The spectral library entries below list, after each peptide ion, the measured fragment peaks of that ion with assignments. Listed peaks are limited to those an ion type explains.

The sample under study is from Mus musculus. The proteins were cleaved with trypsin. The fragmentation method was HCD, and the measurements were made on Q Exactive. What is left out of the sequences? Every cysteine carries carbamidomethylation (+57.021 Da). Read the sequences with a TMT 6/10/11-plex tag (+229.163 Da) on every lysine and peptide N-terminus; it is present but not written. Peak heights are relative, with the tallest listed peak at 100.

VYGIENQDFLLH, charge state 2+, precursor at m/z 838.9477
[101.072, 1][imm Q] [102.056, 2][imm E] [110.072, 74][imm H] [120.081, 26][imm F]
[136.076, 3][imm Y] [156.077, 100][y1+] [226.082, 10][internal EN-H2O] [230.170, 34][cleaved tag]
[233.165, 2][internal FL-CO] [235.108, 2][internal DF-CO] [243.109, 5][internal NQ] [243.134, 1][internal IE]
[244.093, 6][internal EN] [251.150, 11][y2-H2O+] [261.160, 1][internal FL] [263.103, 1][internal DF]
[269.161, 16][y2+] [301.244, 11][a1+] [329.239, 19][b1+] [358.136, 4][internal NQD]
[382.246, 1][y3+] [391.161, 1][internal QDF] [464.306, 2][a2+] [487.179, 1][internal ENQD]
[492.302, 10][b2+] [529.313, 1][y4+] [549.324, 26][b3+] [634.413, 9][a4+]
[662.408, 33][b4+] [763.455, 2][a5+] [791.451, 20][b5+] [905.494, 7][b6+]
[1033.551, 3][b7+] [1131.556, 2][b8-NH3+] [1148.580, 14][b8+] [1267.652, 2][a9+]
[1295.651, 4][b9+]
P(correct): 99%

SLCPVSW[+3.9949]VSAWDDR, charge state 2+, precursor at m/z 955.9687
[112.087, 6][imm R-NH3] [133.043, 2][imm C(cam)] [157.109, 3][y1-H2O+] [158.093, 12][y1-NH3+]
[159.092, 11][imm W] [169.134, 10][internal PV-CO] [175.119, 75][y1+] [197.129, 6][internal PV]
[230.171, 100][cleaved tag] [258.124, 2][internal AW] [273.120, 10][y2-NH3+] [278.114, 4][internal SW[+3.9949]]
[284.161, 4][internal PVS] [289.208, 22][a1+] [290.146, 76][y2+] [302.113, 3][internal WD]
[317.203, 64][b1+] [357.159, 5][internal CPV] [377.183, 2][internal VSW[+3.9949]] [388.147, 4][y3-NH3+]
[402.292, 23][a2+] [405.174, 4][y3+] [412.276, 7][b2-H2O+] [430.287, 41][b2+]
[474.235, 6][internal PVSW[+3.9949]] [562.323, 36][a3+] [573.302, 3][internal PVSW[+3.9949]V] [574.226, 5][y4-NH3+]
[590.318, 54][b3+] [591.253, 3][y4+] [662.292, 3][y5+] [687.370, 4][b4+]
[732.302, 2][y6-NH3+] [749.322, 7][y6+] [758.444, 11][a5+] [786.439, 14][b5+]
[848.394, 5][y7+] [873.471, 7][b6+] [1021.438, 8][y8-NH3+] [1038.464, 2][y8+]
[1045.535, 3][b7-H2O+] [1063.547, 7][b7+] [1125.496, 6][y9+] [1162.614, 3][b8+]
[1224.561, 2][y10+] [1249.644, 2][b9+] [1321.619, 16][y11+] [1481.648, 5][y12+]
P(correct): 90%

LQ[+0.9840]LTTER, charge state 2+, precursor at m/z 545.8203
[102.055, 13][imm E] [112.087, 12][imm R-NH3] [157.109, 4][y1-H2O+] [158.093, 23][y1-NH3+]
[175.107, 1][internal TT-CO] [175.119, 100][y1+] [185.092, 7][internal TT-H2O] [197.129, 4][internal LT-H2O]
[203.103, 7][internal TT] [215.139, 5][internal LT] [230.170, 69][cleaved tag] [231.098, 7][internal TE]
[243.134, 4][internal Q[+0.9840]L] [287.135, 6][y2-NH3+] [304.162, 5][y2+] [315.260, 17][a1+]
[343.254, 22][b1+] [388.183, 6][y3-NH3+] [405.209, 4][y3+] [444.302, 12][a2+]
[472.297, 69][b2+] [489.230, 3][y4-NH3+] [506.258, 5][y4+] [536.815, 5][precursor-H2O++]
[557.387, 8][a3+] [585.381, 32][b3+] [601.329, 3][y5-H2O+] [619.341, 20][y5+]
[658.433, 2][a4+] [668.419, 12][b4-H2O+] [686.429, 18][b4+] [730.372, 3][y6-H2O+]
[748.384, 10][y6+] [759.482, 3][a5+] [769.467, 11][b5-H2O+] [787.477, 6][b5+]
[898.513, 3][b6-H2O+]
P(correct): 99%

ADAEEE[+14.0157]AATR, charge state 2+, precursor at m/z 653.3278
[102.056, 6][imm E] [112.087, 4][imm R-NH3] [158.092, 13][y1-NH3+] [175.119, 30][y1+]
[230.170, 100][cleaved tag] [259.140, 5][y2-NH3+] [273.213, 10][a1+] [301.207, 20][b1+]
[416.234, 57][b2+] [487.273, 2][b3+] [561.298, 6][y5+] [616.315, 9][b4+]
[690.343, 5][y6+] [745.357, 15][b5+] [888.415, 10][b6+] [890.420, 11][y8+]
[959.450, 6][b7+] [1005.444, 2][y9+] [1030.490, 3][b8+]
P(correct): 90%